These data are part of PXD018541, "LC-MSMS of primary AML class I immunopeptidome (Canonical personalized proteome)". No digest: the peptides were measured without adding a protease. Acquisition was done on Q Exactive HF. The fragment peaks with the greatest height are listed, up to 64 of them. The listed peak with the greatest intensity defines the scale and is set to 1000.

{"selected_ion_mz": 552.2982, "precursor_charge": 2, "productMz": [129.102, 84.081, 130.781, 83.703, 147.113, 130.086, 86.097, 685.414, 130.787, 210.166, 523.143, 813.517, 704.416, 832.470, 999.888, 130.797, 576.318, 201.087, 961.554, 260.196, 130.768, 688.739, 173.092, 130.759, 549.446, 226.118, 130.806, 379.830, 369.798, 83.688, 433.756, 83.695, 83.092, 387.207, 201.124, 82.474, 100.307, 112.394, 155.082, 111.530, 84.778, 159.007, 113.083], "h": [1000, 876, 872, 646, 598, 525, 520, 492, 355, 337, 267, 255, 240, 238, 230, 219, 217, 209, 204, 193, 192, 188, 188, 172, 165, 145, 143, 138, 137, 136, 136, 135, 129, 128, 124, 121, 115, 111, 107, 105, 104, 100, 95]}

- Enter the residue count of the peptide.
  Peptide length = 10 residues.

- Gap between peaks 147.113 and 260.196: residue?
  The spacing of 113.083 matches leucine or isoleucine (L/I), whose residue mass is 113.084.

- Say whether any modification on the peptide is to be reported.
  No.

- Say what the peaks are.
  147.11 y1+, 260.20 y2+, 576.32 y5+, 704.42 y6+, 832.47 y7+, 201.09 b2+, 129.10 y1-H2O+, 130.09 y1-NH3+, 173.09 a2+, 84.08 imm. K-NH3, 86.10 imm. L/I

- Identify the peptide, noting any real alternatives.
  {"EAAQKNMALK": "almost certain"}

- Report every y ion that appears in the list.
  y1, y2, y5, y6 and y7.